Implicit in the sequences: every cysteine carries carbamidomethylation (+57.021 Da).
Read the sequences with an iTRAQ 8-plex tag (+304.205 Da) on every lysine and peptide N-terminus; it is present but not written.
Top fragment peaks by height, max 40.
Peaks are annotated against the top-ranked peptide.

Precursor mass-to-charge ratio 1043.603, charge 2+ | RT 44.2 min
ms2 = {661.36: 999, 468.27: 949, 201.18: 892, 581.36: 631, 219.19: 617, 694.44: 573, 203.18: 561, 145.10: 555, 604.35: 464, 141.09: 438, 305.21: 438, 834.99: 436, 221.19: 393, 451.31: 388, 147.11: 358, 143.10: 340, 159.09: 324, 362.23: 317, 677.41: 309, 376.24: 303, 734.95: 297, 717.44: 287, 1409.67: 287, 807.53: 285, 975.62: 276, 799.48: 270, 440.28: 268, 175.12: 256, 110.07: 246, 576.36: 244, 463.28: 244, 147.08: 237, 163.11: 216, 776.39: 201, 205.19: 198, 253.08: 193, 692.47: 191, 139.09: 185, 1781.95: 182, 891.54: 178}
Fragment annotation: 147.08 y1 +Q | 468.27 b1 +Y | 581.36 b2 +L | 694.44 b3 +L | 807.53 b4 +I | 734.95 b7^2 +NKD | 799.48 b8^2 +E | 834.99 b9^2 +A | 891.54 b10^2 +I | 440.28 a1
Putative peptide: YLLINKDEAISAQ [0.99]
PTMs: only the fixed ones | Calculated monoisotopic mass: 2085.1931 Da | Intensity explained: 27% | Cleavages seen: 9 of 12

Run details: Sample species: Penaeus vannamei. The sample: material: hepatopancreas; treatment: white spot syndrome virus infection; time: 12 h post infection. Proteins were cut into peptides with trypsin. Recorded on Q Exactive HF.